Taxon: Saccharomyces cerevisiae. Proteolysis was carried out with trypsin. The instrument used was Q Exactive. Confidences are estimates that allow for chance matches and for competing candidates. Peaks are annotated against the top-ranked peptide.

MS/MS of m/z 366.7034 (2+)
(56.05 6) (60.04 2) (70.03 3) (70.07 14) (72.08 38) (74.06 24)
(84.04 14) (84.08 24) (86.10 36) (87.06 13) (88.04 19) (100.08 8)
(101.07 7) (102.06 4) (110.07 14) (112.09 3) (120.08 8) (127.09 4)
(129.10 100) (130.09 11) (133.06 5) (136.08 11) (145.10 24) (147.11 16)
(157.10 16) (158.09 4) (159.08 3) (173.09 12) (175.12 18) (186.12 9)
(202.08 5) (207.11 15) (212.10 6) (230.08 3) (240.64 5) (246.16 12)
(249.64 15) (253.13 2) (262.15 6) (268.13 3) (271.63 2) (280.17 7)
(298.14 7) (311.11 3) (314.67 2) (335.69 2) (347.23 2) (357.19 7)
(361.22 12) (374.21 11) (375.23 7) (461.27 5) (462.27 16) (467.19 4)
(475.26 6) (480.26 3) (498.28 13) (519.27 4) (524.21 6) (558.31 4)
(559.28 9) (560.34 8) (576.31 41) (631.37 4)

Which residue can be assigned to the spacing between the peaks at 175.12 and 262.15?
The residue mass of serine (S) is 87.03, which matches the gap of 87.03.

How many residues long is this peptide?
Number of residues: 7.

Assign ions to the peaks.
{"175.12": "y1+ +R", "262.15": "y2+ +S", "375.23": "y3+ +L", "462.27": "y4+ +S", "576.31": "y5+ +N", "157.10": "b2+ +GV", "158.09": "y1-NH3+", "559.28": "y5-NH3+", "253.13": "b3-H2O+", "129.10": "a2+", "202.08": "internal NS", "60.04": "imm S", "72.08": "imm V", "86.10": "imm L/I", "87.06": "imm N", "112.09": "imm R-NH3"}

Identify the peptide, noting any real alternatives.
GVNSLSR 98%

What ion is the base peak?
m/z 129.10 is identified as a2+, representing the first 2 residues (GV), charge 1+, minus CO.

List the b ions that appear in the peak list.
b2.

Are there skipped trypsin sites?
No, none.